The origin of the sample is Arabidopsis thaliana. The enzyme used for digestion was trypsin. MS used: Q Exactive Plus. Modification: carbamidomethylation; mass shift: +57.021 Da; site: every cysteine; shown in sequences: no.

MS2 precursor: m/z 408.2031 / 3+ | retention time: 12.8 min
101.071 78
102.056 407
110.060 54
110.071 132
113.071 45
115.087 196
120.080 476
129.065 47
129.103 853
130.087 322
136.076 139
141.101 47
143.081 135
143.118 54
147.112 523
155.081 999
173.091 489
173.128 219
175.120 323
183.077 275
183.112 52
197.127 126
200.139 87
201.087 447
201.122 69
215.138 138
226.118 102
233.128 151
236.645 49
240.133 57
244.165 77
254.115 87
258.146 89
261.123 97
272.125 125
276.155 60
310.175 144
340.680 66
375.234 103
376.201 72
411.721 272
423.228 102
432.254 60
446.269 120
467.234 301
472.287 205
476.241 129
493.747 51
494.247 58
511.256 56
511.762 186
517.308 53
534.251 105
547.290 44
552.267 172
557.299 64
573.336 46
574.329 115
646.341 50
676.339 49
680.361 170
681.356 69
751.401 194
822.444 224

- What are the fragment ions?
  y1: 147.112
y2: 276.155
y3: 423.228
y4: 552.267
y5: 680.361
y5^2: 340.680
y6: 751.401
y6^2: 376.201
y7: 822.444
y7^2: 411.721
y8^2: 476.241
y9^2: 511.762
y10^2: 547.290
b2: 201.087
b3: 272.125
y1-H2O: 129.103
y1-NH3: 130.087
y2-H2O: 258.146
y4-H2O: 534.251
y8-H2O^2: 467.234
b2-H2O: 183.077
b3-H2O: 254.115
a1: 102.056
a2: 173.091
internal AA-CO: 115.087
internal AA: 143.081
internal AK: 200.139
Imm-F: 120.080

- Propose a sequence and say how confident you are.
  1. EAAEAAKEFEK (near certain, 99%)

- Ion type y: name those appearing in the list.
  y1, y2, y3, y4, y5, y6, y7, y8, y9 and y10.

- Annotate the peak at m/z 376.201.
  At m/z 376.201: y6^2, corresponding to the last 6 residues (AKEFEK), charge 2+.

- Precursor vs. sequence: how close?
  A theoretical m/z of 408.2032 puts the error at -0.2 ppm.